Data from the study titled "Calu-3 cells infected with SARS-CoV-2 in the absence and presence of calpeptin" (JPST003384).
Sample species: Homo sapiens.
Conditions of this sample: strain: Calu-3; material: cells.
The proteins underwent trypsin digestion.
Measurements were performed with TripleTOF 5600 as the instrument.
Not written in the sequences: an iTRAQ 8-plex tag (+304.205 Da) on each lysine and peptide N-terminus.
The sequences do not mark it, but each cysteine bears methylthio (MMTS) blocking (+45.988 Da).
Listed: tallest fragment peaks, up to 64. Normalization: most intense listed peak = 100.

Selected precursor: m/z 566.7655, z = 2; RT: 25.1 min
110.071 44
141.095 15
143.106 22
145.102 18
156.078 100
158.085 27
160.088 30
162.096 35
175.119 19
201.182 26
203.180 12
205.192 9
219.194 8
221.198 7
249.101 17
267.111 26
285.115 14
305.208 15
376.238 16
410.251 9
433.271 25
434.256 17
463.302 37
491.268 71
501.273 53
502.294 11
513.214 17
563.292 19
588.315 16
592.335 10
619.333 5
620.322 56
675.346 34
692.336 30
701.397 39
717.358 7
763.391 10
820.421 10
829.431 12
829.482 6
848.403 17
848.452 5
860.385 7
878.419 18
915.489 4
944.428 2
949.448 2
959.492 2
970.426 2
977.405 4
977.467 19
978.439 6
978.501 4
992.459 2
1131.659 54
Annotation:
- y1 +H, 156.078
- y2 +E, 285.115
- y4 +PM, 513.214
- b2 +AD, 491.268
- b3 +E, 620.322
- b4 +P, 717.358
- b5 +M, 848.403
- b6 +E, 977.467
- y2-18, 267.111
- a3, 592.335
- imm(H), 110.071
Best match: ADEPMEH
Conf.: 95%
Elemental formula: C40[13C]7H73N12[15N]O17S
Calculated mass: 1131.5173 Da
Share of listed intensity explained: 35%
Cleavages seen: 5 of 6
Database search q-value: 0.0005
Protein: Proteasome subunit alpha type-1 (PSMA1, P25786)
Residues: 257-263
Organism: Homo sapiens
Order not shown by the fragments: A1-D2